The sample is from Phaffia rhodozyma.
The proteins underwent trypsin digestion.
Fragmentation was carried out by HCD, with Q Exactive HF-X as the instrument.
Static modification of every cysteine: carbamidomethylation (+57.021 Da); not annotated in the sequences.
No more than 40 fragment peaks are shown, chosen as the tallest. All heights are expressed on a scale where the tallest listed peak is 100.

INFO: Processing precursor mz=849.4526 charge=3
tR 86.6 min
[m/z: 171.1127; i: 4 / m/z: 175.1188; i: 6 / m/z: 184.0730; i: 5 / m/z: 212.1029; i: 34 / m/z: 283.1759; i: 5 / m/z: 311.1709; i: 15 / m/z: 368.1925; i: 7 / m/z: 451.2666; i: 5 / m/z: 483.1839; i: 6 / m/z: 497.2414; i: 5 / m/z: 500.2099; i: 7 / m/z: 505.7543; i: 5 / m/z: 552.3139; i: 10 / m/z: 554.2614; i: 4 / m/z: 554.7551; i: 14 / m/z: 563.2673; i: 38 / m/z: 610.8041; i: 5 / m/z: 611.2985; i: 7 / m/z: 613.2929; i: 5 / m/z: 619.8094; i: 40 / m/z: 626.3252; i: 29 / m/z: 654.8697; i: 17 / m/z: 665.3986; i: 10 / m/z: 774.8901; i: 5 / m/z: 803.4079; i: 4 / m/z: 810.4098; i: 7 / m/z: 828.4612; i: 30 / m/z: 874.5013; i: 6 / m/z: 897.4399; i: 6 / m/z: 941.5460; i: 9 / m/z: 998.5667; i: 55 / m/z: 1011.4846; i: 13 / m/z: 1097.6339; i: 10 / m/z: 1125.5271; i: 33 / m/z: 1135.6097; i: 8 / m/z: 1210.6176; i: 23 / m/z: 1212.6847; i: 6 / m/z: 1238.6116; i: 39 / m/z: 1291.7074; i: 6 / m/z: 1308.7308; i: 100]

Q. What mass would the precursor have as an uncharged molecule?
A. Using (m/z − 1.00728) × 3, the mass is 2545.336 Da.

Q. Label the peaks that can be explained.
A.
  175.12 y1
  451.27 y3
  552.31 y4
  665.40 y5
  828.46 y6
  941.55 y7
  998.57 y8
  1097.63 y9
  1308.73 y11
  654.87 y11++
  626.33 b6
  810.41 b8
  897.44 b9
  1011.48 b10
  1125.53 b11
  563.27 b11++
  1238.61 b12
  619.81 b12++
  774.89 b15++
  803.41 b16++
  1291.71 y11-NH3
  497.24 b10-H2O++
  554.26 b11-H2O++
  554.76 b11-NH3++
  610.80 b12-H2O++
  611.30 b12-NH3++
  1210.62 a12
  171.11 int GI
  212.10 int PN
  311.17 int PNV
  368.19 int PNVG
  500.21 int PSSNN
  613.29 int PSSNNL

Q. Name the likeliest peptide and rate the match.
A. RPPSSTPSSNNLPNVGIYITYLR
Probability correct: 99%

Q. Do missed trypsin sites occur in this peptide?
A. No missed sites.

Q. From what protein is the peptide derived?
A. Related to mot2-transcriptional repressor (A0A0F7SF93), residues 186 to 208; it is shared, with other genes numbering 1.

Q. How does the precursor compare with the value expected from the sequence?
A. Against the calculated m/z of 849.4502, the error is +2.8 ppm.